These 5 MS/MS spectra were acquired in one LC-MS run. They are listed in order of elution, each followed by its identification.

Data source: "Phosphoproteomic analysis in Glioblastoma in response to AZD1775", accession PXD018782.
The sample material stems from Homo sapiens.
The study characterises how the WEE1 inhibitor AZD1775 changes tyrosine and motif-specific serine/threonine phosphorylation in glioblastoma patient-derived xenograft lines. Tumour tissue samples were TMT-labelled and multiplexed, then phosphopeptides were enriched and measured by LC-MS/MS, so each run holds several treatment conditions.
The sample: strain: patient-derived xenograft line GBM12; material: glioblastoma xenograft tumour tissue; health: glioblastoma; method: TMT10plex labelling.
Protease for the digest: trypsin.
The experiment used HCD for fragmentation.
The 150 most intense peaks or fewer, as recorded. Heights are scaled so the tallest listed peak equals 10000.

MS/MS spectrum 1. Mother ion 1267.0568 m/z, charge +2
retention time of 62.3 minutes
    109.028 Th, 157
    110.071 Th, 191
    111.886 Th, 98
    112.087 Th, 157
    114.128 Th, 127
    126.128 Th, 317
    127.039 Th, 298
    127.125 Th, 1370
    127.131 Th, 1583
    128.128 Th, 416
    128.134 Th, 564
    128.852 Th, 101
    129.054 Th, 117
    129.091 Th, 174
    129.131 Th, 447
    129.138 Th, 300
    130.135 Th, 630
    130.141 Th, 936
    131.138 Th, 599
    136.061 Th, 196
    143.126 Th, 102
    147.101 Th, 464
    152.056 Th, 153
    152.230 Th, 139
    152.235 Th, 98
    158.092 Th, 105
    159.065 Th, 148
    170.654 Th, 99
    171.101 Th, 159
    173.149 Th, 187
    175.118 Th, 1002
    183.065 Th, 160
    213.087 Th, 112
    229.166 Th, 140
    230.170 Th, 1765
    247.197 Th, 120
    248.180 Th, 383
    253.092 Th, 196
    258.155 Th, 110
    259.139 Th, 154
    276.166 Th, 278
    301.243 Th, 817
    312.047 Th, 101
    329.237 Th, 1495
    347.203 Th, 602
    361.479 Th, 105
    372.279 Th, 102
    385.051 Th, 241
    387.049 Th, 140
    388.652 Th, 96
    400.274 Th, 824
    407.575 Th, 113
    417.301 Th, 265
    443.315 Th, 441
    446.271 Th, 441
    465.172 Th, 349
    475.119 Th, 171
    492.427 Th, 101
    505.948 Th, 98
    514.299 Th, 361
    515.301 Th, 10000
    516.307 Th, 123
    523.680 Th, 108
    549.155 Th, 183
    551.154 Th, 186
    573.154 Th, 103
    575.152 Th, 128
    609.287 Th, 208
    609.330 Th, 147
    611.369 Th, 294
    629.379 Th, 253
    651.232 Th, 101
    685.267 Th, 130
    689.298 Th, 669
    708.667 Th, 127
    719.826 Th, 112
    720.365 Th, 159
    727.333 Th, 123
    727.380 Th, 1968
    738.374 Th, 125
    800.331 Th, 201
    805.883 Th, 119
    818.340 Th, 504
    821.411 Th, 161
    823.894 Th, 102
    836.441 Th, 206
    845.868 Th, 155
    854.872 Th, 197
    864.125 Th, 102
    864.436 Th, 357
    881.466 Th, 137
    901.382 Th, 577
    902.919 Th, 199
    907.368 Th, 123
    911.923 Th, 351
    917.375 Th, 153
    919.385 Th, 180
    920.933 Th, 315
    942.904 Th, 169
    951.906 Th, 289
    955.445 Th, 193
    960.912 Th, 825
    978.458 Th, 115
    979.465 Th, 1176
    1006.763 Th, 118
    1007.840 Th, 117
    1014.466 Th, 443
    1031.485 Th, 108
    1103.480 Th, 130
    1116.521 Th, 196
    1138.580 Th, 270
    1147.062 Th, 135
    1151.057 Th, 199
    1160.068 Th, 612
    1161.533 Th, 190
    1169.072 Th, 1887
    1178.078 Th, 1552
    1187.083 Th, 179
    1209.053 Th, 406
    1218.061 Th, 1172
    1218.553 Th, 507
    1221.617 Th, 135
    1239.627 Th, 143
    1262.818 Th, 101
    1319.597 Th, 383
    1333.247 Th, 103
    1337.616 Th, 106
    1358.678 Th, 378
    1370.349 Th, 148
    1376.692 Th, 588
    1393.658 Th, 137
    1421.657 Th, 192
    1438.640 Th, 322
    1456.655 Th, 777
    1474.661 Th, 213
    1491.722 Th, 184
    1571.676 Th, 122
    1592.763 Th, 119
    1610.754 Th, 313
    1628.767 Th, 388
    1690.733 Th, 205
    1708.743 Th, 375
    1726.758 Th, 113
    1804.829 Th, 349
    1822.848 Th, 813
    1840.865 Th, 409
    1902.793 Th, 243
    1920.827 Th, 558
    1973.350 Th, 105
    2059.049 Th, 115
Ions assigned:
110.071: immonium H
112.087: immonium R-NH3
126.128: tag reporter
127.125: tag reporter
127.131: tag reporter
128.128: tag reporter
128.134: tag reporter
129.131: tag reporter
129.138: tag reporter
130.135: tag reporter
130.141: tag reporter
131.138: tag reporter
158.092: y1-NH3
175.118: y1
213.087: internal DP
230.170: tag ion
253.092: internal DH
258.155: y2-H2O
259.139: y2-NH3
276.166: y2
301.243: a1
329.237: b1
347.203: y3
372.279: a2
400.274: b2
446.271: y4
465.172: internal DPDH
515.301: b3
516.307: b3 M+1
609.287: b9++
689.298: y5
727.380: b5
800.331: y6-H2O
818.340: y6
836.441: a6
854.872: y14-H3PO4++
864.436: b6
901.382: y7-H3PO4
960.912: y16-H3PO4++
979.465: b7
1014.466: y8-H3PO4
1116.521: b8
1161.533: y9-H3PO4
1218.061: prec-H3PO4++
1218.553: prec-H3PO4++ M+1
1319.597: y11-H3PO4
1393.658: a11
1421.657: b11
1456.655: y12-H3PO4
1571.676: y13-H3PO4
1708.743: y14-H3PO4
1920.827: y16-H3PO4
Putative peptide: [TMT6plex]-VADPDHDHTGFLT[Phospho]EY[Phospho]VATR (confident)
Formula: C102[13C]4H160N27[15N]O40P2
Neutral mass: 2532.099 Da

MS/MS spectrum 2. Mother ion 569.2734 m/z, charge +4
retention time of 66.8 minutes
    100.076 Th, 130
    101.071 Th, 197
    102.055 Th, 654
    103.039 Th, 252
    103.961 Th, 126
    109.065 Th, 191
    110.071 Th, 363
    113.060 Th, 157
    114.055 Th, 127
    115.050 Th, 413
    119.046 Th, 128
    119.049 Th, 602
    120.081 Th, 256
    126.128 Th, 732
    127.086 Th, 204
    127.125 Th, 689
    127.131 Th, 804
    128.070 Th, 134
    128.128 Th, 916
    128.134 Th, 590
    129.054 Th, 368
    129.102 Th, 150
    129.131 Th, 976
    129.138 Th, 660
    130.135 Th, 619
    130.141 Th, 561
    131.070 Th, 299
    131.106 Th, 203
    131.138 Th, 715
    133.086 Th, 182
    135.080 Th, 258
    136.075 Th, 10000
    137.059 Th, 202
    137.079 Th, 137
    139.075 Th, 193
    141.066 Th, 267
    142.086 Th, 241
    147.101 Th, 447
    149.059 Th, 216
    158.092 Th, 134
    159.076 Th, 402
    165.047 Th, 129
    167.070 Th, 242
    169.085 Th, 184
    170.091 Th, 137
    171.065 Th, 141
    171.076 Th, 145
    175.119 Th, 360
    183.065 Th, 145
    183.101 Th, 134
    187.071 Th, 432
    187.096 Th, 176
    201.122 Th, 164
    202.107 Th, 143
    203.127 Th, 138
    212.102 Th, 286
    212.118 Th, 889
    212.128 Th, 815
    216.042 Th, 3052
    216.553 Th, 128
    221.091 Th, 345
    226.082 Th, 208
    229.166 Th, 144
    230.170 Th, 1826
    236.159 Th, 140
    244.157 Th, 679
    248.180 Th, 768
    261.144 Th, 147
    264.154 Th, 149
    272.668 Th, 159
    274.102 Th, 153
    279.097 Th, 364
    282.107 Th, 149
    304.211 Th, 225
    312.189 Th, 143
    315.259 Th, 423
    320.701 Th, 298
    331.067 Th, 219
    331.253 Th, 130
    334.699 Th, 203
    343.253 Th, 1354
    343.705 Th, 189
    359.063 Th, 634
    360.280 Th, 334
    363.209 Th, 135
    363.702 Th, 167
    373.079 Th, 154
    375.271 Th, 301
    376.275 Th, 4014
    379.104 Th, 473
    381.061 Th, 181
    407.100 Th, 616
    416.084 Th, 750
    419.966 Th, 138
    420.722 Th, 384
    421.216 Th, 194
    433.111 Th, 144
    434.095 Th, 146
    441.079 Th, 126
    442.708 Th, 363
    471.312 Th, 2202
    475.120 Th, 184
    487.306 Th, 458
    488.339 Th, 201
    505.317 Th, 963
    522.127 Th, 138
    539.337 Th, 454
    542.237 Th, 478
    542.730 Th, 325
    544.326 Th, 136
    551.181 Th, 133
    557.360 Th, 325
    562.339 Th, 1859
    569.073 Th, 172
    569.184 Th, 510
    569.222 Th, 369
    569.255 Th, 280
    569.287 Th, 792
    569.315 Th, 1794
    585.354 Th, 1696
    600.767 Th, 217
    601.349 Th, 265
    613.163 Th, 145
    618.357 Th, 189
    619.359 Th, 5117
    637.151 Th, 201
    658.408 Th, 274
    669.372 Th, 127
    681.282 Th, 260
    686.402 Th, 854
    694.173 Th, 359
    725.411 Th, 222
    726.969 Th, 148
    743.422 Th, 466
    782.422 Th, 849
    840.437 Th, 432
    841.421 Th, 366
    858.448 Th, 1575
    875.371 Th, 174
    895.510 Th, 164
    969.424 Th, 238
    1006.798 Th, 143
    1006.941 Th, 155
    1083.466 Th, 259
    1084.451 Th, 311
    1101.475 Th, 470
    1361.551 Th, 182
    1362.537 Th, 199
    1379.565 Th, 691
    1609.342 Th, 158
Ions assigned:
101.071: immonium Q
102.055: immonium E
115.050: internal GG
126.128: tag reporter
127.125: tag reporter
127.131: tag reporter
128.128: tag reporter
128.134: tag reporter
129.131: tag reporter
129.138: tag reporter
130.135: tag reporter
130.141: tag reporter
131.138: tag reporter
136.075: immonium Y
137.079: immonium Y M+1
141.066: internal TG-H2O
159.076: internal TG
187.071: internal GE
216.042: immonium Y(ph)
221.091: internal YG
230.170: tag ion
244.157: y2-H2O++
272.668: y3-H2O++
274.102: internal TGD
279.097: internal YD
315.259: a1
331.067: internal DY[Phospho]-CO
343.253: b1
359.063: internal DY[Phospho]
376.275: y1
379.104: internal Y[Phospho]Y-CO
407.100: internal Y[Phospho]Y
416.084: internal GDY[Phospho]
471.312: b2
487.306: y2-H2O
505.317: y2
522.127: internal DY[Phospho]Y
544.326: y3-H2O
557.360: a3
562.339: y3
585.354: b3
601.349: y4-H2O
619.359: y4
637.151: internal DY[Phospho]YD
658.408: a4
669.372: b4-NH3
686.402: b4
725.411: b5-H2O
743.422: b5
782.422: y5
840.437: b6-H2O
841.421: b6-NH3
858.448: b6
895.510: y6
1083.466: b7-H2O
1084.451: b7-NH3
1101.475: b7
1361.551: b9-H2O
1362.537: b9-NH3
1379.565: b9
Putative peptide: [TMT6plex]-IQNTGDY[Phospho]YDLYGGEK[TMT6plex] (fairly confident)
Formula: C93[13C]8H151N20[15N]2O35P
Neutral mass: 2273.064 Da

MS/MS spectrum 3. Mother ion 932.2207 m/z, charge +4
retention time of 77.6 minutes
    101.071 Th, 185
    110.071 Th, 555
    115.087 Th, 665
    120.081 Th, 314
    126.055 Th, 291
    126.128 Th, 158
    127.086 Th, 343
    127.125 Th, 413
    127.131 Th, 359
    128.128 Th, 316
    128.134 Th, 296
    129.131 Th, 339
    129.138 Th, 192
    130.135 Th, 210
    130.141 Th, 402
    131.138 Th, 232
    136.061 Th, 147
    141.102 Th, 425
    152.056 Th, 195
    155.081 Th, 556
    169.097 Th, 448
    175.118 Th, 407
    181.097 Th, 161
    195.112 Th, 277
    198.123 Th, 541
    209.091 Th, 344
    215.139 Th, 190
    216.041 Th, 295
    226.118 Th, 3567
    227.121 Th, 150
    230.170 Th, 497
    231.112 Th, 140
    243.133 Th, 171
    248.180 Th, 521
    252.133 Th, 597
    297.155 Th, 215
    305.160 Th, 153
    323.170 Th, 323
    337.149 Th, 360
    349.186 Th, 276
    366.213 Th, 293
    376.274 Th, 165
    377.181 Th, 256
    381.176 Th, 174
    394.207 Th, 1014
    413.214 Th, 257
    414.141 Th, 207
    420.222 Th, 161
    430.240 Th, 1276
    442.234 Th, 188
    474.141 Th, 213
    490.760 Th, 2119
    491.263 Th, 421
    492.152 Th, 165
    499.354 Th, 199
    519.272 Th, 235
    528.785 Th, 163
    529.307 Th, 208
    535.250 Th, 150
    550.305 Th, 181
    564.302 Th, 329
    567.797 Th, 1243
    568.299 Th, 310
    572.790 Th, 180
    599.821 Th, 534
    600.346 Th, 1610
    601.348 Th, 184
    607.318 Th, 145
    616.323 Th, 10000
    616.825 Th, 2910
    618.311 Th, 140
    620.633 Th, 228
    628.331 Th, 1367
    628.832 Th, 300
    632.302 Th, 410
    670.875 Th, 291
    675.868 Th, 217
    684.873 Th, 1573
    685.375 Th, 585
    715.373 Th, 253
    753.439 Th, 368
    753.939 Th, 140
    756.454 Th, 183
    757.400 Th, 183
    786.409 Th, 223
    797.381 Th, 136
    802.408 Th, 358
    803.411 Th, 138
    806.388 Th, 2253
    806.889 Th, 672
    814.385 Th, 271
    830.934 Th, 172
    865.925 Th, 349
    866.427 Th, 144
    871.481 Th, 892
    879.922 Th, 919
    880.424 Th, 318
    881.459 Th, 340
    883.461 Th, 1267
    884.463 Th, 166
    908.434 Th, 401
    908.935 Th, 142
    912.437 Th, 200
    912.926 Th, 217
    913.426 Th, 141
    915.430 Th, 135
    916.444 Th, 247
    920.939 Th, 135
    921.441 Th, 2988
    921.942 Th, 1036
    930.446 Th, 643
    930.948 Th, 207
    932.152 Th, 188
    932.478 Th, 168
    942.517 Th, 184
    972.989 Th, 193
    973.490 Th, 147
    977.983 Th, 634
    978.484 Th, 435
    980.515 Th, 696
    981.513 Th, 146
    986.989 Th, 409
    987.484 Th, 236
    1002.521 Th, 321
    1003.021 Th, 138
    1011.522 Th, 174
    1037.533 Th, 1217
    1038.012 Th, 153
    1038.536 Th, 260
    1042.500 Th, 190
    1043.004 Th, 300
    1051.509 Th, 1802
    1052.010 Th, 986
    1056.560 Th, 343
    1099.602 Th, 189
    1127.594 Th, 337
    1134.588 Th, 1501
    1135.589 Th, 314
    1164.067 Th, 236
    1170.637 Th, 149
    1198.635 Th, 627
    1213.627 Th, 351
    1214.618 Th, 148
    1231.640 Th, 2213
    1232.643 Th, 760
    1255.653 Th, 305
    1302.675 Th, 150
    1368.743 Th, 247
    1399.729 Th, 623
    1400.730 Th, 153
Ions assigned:
101.071: immonium Q
120.081: immonium F
126.128: tag reporter
127.086: internal PG-CO
127.125: tag reporter
127.131: tag reporter
128.128: tag reporter
128.134: tag reporter
129.131: tag reporter
129.138: tag reporter
130.135: tag reporter
130.141: tag reporter
131.138: tag reporter
141.102: internal PA-CO
155.081: internal PG
169.097: internal PA
175.118: y1
195.112: internal PP
198.123: internal PQ-CO
215.139: internal TL
216.041: immonium Y(ph)
226.118: internal PQ
227.121: internal PQ M+1
230.170: tag ion
243.133: internal LE
252.133: internal PPG
297.155: internal QPA
323.170: internal PQP
349.186: y7-H2O++
381.176: internal PPAD
394.207: internal PQPA
413.214: y4-NH3
414.141: internal GLY[Phospho]
420.222: internal PAPPG
430.240: y4
442.234: y9++
474.141: internal Y[Phospho]FT-H2O
490.760: y10++
491.263: internal PQPAP
492.152: internal Y[Phospho]FT
499.354: b2
519.272: y11++
528.785: b7++
529.307: y5
535.250: internal PGPPAD
564.302: b8++
567.797: y12++
568.299: y12++ M+1
599.821: b9++
600.346: y6
601.348: y6 M+1
607.318: y13-H2O++
616.323: y13++
616.825: y13++ M+1
628.331: b10++
628.832: b10++ M+1
675.868: b11-H2O++
684.873: b11++
685.375: b11++ M+1
715.373: y7
756.454: b4
786.409: y8
797.381: b12-H2O++
806.388: b12++
806.889: b12++ M+1
871.481: b5
879.922: b13++
880.424: b13++ M+1
883.461: y9
884.463: y9 M+1
921.441: b14-H2O++
921.942: b14-H2O++ M+1
930.446: b14++
930.948: b14++ M+1
942.517: b6
977.983: b15-H2O++
978.484: b15-H2O++ M+1
980.515: y10
981.513: y10 M+1
986.989: b15++
987.484: b15++ M+1
1037.533: y11
1038.536: y11 M+1
1042.500: b16-H2O++
1043.004: b16-NH3++
1051.509: b16++
1052.010: b16++ M+1
1056.560: b7
1099.602: a8
1127.594: b8
1134.588: y12
1135.589: y12 M+1
1164.067: b18++
1170.637: a9
1198.635: b9
1213.627: y13-H2O
1231.640: y13
1232.643: y13 M+1
1255.653: b10
1302.675: y14
1368.743: b11
1399.729: y15
1400.730: y15 M+1
Putative peptide: [TMT6plex]-LREQDANAAGLY[Phospho]FTLEPQPAPPGPPADAVPTGR (confident)
Formula: C160[13C]4H255N43[15N]O53P
Neutral mass: 3724.854 Da

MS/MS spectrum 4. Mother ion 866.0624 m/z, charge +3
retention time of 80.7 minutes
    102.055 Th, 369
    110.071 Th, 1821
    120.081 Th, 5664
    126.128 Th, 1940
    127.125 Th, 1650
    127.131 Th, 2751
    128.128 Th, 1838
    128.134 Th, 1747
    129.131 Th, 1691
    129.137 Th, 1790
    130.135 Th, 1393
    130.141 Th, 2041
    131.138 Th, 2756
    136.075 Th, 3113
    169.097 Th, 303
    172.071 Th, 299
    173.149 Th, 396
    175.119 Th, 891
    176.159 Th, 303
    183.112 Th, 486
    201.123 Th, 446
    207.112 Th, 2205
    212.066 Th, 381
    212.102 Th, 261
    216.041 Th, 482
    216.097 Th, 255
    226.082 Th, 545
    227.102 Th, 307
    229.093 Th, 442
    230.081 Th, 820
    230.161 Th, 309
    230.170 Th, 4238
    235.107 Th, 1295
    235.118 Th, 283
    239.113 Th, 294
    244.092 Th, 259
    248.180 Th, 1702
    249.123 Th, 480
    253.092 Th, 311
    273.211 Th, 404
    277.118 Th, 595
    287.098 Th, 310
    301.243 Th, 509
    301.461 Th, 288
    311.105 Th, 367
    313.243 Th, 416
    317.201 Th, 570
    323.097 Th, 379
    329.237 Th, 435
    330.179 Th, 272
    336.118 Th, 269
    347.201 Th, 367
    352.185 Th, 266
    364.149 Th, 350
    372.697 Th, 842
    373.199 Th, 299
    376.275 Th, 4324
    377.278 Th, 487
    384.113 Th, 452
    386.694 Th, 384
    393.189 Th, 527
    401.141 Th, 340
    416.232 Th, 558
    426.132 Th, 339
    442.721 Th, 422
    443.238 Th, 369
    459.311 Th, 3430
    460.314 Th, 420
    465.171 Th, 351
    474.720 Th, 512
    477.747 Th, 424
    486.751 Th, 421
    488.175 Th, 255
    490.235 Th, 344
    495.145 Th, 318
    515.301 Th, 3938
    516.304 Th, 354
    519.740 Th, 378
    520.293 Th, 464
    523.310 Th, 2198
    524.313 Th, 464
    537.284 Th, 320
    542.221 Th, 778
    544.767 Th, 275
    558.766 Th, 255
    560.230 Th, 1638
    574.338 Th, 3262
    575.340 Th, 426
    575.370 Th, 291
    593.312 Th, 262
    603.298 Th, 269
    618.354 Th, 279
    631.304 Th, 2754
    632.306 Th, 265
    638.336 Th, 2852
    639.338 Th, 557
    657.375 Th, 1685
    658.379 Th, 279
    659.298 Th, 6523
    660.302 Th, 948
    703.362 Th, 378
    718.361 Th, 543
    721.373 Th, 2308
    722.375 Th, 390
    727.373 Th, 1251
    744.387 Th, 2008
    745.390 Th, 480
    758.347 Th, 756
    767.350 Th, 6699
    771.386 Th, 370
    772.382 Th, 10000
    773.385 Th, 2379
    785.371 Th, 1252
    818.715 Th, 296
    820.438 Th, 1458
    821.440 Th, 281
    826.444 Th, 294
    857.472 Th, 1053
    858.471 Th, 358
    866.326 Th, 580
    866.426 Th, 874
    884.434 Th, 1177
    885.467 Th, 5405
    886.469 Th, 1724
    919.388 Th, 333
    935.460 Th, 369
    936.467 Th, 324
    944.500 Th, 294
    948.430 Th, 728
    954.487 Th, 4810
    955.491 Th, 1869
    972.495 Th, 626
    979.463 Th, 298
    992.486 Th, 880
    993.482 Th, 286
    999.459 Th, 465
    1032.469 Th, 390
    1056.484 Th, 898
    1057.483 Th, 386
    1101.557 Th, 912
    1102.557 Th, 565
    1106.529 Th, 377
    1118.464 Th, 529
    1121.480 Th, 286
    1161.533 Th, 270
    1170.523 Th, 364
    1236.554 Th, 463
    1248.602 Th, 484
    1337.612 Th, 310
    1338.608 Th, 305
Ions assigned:
102.055: immonium E
120.081: immonium F
126.128: tag reporter
127.125: tag reporter
127.131: tag reporter
128.128: tag reporter
128.134: tag reporter
129.131: tag reporter
129.137: tag reporter
130.135: tag reporter
130.141: tag reporter
131.138: tag reporter
136.075: immonium Y
172.071: internal NG
183.112: internal LS-H2O
201.123: internal LS
207.112: internal SF-CO
216.041: immonium Y(ph)
216.097: internal EN-CO
226.082: internal EN-H2O
229.093: internal NN
230.170: tag ion
235.107: internal SF
244.092: internal EN
249.123: internal FE-CO
277.118: internal FE
287.098: internal NGD
311.105: internal YM[Oxidation]
317.201: b1
336.118: internal GDY
364.149: internal SFE
376.275: y1
377.278: y1 M+1
393.189: y4++
401.141: internal NNGD
426.132: internal DYM[Oxidation]
442.721: y5-CH4SO++
459.311: y2-CH4SO
460.314: y2-CH4SO M+1
474.720: y5++
523.310: y2
524.313: y2 M+1
542.221: b2-H2O
560.230: b2
574.338: y3-CH4SO
575.340: y3-CH4SO M+1
631.304: a3
632.306: a3 M+1
638.336: y3
639.338: y3 M+1
659.298: b3
660.302: b3 M+1
721.373: y4-CH4SO
722.375: y4-CH4SO M+1
744.387: a4
745.390: a4 M+1
772.382: b4
773.385: b4 M+1
785.371: y4
857.472: a5
858.471: a5 M+1
884.434: y5-CH4SO
885.467: b5
886.469: b5 M+1
944.500: a6
948.430: y5
954.487: b6-H2O
955.491: b6-H2O M+1
972.495: b6
999.459: y6-CH4SO
1056.484: y7-CH4SO
1057.483: y7-CH4SO M+1
1101.557: b7-H2O
1102.557: b7-H2O M+1
1170.523: y8-CH4SO
1248.602: b8
Putative peptide: [TMT6plex]-SY[Phospho]VILSFENNGDYM[Oxidation]DM[Oxidation]K[TMT6plex] (confident)
Formula: C105[13C]8H173N22[15N]2O39PS2
Neutral mass: 2595.165 Da

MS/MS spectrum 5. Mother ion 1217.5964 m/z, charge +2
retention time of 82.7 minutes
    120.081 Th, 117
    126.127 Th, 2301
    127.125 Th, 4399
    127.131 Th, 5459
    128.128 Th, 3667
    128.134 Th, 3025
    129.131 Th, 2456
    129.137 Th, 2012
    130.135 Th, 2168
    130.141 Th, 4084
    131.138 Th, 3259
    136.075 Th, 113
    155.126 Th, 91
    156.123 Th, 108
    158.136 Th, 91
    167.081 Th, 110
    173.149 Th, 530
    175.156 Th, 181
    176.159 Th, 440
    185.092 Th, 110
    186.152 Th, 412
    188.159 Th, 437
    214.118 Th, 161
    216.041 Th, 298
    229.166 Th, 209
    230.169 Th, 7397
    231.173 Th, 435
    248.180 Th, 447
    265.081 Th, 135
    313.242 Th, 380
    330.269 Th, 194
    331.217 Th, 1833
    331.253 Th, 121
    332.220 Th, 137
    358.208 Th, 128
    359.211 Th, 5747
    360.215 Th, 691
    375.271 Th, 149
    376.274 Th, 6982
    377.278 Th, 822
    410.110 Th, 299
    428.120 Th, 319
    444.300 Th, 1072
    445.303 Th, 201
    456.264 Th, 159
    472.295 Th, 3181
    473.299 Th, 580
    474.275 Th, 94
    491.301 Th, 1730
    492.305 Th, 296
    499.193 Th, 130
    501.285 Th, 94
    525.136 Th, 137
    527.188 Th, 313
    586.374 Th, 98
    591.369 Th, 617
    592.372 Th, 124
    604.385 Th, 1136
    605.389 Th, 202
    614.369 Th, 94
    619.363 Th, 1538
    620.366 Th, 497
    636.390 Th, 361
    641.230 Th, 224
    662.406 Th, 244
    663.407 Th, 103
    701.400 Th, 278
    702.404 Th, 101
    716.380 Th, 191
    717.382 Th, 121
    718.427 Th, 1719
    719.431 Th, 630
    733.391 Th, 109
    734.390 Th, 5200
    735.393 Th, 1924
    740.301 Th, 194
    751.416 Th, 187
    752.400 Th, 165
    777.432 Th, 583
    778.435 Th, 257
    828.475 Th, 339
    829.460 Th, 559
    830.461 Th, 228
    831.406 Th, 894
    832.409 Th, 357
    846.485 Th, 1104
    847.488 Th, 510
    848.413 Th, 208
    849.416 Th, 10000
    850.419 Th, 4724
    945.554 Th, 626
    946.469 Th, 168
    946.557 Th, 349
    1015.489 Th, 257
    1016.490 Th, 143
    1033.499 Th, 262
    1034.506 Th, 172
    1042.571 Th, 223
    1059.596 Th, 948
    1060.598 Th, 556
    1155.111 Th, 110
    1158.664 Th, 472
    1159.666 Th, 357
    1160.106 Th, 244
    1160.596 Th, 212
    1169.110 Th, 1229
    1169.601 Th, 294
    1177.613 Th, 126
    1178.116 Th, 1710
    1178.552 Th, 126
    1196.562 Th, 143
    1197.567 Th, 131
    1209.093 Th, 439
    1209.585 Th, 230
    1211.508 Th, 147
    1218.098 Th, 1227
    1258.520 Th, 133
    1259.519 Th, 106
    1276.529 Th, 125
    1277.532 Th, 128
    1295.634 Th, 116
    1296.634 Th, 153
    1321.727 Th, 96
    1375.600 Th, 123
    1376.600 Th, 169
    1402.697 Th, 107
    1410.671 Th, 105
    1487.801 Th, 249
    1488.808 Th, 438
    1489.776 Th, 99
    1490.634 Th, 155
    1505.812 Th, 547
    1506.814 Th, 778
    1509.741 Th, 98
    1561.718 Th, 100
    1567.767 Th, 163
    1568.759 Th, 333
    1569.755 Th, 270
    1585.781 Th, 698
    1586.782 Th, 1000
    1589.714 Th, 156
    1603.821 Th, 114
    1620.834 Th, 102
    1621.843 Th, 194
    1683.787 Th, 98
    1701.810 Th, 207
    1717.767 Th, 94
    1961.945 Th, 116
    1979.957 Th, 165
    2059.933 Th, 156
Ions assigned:
120.081: immonium F
126.127: tag reporter
127.125: tag reporter
127.131: tag reporter
128.128: tag reporter
128.134: tag reporter
129.131: tag reporter
129.137: tag reporter
130.135: tag reporter
130.141: tag reporter
131.138: tag reporter
136.075: immonium Y
167.081: internal PS-H2O
185.092: internal PS
214.118: internal VN
216.041: immonium Y(ph)
230.169: tag ion
231.173: tag ion M+1
331.217: a1
332.220: a1 M+1
359.211: b1
360.215: b1 M+1
376.274: y1
377.278: y1 M+1
410.110: internal PSY[Phospho]-H2O
428.120: internal PSY[Phospho]
444.300: a2
445.303: a2 M+1
472.295: b2
473.299: b2 M+1
474.275: y2-NH3
491.301: y2
492.305: y2 M+1
527.188: internal PSY[Phospho]V
586.374: y3-H2O
591.369: a3
592.372: a3 M+1
604.385: y3
605.389: y3 M+1
619.363: b3
620.366: b3 M+1
641.230: internal PSY[Phospho]VN
701.400: y4-NH3
702.404: y4-NH3 M+1
716.380: b4-H2O
717.382: b4-H2O M+1
718.427: y4
719.431: y4 M+1
734.390: b4
735.393: b4 M+1
740.301: internal PSY[Phospho]VNV
828.475: y5-H2O
829.460: y5-NH3
830.461: y5-NH3 M+1
831.406: b5-H2O
832.409: b5-H2O M+1
846.485: y5
847.488: y5 M+1
849.416: b5
850.419: b5 M+1
945.554: y6
946.469: b6
946.557: y6 M+1
1015.489: b7-H2O
1016.490: b7-H2O M+1
1033.499: b7
1034.506: b7 M+1
1042.571: y7-NH3
1059.596: y7
1060.598: y7 M+1
1158.664: y8
1159.666: y8 M+1
1209.093: prec-NH3++
1209.585: prec-NH3++ M+1
1258.520: b8-H2O
1259.519: b8-H2O M+1
1276.529: b8
1277.532: b8 M+1
1375.600: b9
1376.600: b9 M+1
1567.767: y11-H2O
1568.759: y11-NH3
1569.755: y11-NH3 M+1
1585.781: y11
1586.782: y11 M+1
1683.787: y12-NH3
Putative peptide: [TMT6plex]-ELFDDPSY[Phospho]VNVQNLDK[TMT6plex] (fairly confident)
Formula: C100[13C]8H167N22[15N]2O37P
Neutral mass: 2433.178 Da